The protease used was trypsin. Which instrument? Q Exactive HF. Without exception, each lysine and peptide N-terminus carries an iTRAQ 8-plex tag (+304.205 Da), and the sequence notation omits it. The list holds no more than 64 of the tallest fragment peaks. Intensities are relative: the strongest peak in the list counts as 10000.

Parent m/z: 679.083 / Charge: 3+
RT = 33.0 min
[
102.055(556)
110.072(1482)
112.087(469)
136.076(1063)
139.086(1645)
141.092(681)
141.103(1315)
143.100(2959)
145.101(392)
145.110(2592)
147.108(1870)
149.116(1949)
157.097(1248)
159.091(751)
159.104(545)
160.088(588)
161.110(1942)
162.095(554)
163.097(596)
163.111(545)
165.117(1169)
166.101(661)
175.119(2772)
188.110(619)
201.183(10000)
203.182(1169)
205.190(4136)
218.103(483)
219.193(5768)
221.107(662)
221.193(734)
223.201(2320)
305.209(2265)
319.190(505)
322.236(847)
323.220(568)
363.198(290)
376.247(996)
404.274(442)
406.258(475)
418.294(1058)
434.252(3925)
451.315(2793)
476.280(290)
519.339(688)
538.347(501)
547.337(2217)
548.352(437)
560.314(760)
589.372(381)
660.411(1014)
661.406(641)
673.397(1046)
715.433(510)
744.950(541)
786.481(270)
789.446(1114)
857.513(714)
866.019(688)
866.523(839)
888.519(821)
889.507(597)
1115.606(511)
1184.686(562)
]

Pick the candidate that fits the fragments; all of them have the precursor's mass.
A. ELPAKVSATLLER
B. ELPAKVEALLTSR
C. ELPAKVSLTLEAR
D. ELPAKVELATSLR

The answer is B. Ion types: b and y; matched: 7 for A, 11 for B, 7 for C and 9 for D.

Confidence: firm
Peak annotations:
* 175.12 = y1
* 363.20 = y3
* 476.28 = y4
* 589.37 = y5
* 660.41 = y6
* 789.45 = y7
* 888.52 = y8
* 744.95 = y11^2
* 434.25 = b1
* 547.34 = b2
* 715.43 = b4
* 406.26 = a1
* 519.34 = a2
* 673.40 = precursor-NH3^3
* 102.06 = immonium E
* 112.09 = immonium R-NH3